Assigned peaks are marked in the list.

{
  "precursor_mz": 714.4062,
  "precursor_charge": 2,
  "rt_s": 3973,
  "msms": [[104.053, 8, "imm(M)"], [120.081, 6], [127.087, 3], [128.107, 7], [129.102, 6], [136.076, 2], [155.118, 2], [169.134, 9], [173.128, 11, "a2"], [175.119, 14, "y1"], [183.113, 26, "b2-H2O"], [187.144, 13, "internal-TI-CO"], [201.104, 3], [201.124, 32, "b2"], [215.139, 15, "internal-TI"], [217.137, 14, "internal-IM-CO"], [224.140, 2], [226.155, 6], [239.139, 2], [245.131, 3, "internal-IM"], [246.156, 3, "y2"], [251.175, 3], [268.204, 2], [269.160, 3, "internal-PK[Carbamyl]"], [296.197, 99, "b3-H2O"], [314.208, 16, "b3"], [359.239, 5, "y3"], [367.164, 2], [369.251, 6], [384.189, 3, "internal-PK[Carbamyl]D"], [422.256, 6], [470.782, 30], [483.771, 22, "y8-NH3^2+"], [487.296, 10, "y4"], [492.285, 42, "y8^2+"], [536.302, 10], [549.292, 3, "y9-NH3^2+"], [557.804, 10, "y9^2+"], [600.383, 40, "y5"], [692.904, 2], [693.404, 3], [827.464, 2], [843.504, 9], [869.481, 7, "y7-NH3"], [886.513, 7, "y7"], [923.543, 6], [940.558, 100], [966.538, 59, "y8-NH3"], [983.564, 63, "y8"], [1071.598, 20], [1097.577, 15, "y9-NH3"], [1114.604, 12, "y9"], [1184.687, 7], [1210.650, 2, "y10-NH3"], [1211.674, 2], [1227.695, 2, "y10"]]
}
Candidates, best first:
1) VTIMPK[Carbamyl]DIQLAR 90%
Mods: carbamylation on K6 | Molecular formula: C62H110N18O18S | Calculated monoisotopic mass: 1426.7966 Da | Bonds covered: 9 of 11 | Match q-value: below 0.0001

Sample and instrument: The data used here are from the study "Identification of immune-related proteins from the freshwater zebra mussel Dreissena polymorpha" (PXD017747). The sample was sourced from Dreissena polymorpha. Hemolymph centrifuged into hemocytes (Tri-reagent extraction) and plasma (acetone precipitation); short SDS-PAGE migration, single band, trypsin digestion; nanoLC C18 90 min gradient, Q Exactive HF data-dependent Top20, spectral counting. Proteins were cut into peptides with trypsin. Mass spectrometer: Q Exactive HF.